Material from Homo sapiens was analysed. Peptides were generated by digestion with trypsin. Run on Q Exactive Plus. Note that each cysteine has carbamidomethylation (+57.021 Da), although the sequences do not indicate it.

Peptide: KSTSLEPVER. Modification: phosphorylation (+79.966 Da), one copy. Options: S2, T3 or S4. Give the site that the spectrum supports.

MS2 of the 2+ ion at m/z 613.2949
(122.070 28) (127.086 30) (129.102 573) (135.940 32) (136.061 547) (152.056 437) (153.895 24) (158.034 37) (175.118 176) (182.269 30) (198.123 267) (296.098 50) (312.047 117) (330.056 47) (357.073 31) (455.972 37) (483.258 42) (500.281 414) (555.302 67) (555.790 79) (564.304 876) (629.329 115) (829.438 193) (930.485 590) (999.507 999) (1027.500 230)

The ions b2 at 296.098 and y8 at 930.485 fit S2 and not T3. Localization to S2 is in line with b2 at 296.098, y7 at 829.438 and y8 at 930.485; localization to S4 is not. The modification lies on S2, hence KS[+79.9663]TSLEPVER.

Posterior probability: 98%
Ion assignments:
  175.12 y1
  500.28 y4
  829.44 y7
  930.49 y8
  296.10 b2
  483.26 y4-NH3
  999.51 y9-H3PO4
  198.12 b2-H3PO4
  564.30 parent-H3PO4 2+